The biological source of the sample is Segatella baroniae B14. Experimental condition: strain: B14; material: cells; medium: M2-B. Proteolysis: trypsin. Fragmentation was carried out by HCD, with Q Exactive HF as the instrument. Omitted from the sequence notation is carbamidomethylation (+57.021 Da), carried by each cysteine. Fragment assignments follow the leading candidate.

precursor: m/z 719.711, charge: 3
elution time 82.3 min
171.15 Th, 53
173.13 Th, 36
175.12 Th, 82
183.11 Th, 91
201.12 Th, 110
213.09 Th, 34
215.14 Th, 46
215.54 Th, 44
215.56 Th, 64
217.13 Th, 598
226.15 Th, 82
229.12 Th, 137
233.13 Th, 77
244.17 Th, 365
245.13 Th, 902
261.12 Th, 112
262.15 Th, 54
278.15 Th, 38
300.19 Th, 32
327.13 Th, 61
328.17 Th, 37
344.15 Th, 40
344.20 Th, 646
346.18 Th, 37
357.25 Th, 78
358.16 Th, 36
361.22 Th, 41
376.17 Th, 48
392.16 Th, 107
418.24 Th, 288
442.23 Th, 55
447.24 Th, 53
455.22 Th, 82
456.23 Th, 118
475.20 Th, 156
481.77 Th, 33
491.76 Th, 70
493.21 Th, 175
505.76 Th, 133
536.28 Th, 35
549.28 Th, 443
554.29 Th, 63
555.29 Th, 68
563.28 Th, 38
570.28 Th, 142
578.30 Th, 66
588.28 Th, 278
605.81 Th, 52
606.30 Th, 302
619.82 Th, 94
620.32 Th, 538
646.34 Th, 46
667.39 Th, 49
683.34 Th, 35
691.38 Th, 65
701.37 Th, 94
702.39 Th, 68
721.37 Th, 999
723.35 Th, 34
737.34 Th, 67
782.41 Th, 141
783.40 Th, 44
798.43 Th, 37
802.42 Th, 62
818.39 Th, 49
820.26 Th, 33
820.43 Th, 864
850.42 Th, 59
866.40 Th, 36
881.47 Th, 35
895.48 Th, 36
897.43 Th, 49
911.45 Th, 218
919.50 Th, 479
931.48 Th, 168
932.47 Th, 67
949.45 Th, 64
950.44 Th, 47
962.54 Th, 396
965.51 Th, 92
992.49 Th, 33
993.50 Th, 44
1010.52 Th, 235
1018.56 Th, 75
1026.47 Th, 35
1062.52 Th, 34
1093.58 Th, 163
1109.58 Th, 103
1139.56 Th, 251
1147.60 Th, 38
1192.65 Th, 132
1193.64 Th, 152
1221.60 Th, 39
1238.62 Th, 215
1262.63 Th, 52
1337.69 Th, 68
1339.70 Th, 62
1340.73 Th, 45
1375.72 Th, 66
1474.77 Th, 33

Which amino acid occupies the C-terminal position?
That is arginine (R).

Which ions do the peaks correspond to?
175.12 y1 | 262.15 y2 | 361.22 y3 | 418.24 y4 | 549.28 y5 | 620.32 y6 | 721.37 y7 | 820.43 y8 | 919.50 y9 | 1018.56 y10 | 1147.60 y11 | 1262.63 y12 | 1375.72 y13 | 1474.77 y14 | 229.12 b2 | 683.34 b6 | 782.41 b7 | 895.48 b8 | 1010.52 b9 | 505.76 b9²⁺ | 1139.56 b10 | 570.28 b10²⁺ | 1238.62 b11 | 619.82 b11²⁺ | 1337.69 b12 | 245.13 y2-NH3 | 344.20 y3-NH3 | 802.42 y8-H2O | 1221.60 b11-NH3 | 201.12 a2 | 213.09 internal DP | 300.19 internal VVT | 327.13 internal PDN | 358.16 internal LDE | 455.22 internal PDNK | 554.29 internal PDNKV

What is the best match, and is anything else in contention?
  LDPDNKVLDEVVVTAMGVSR (0.99)

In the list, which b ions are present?
b2, b6, b7, b8, b9, b10, b11 and b12.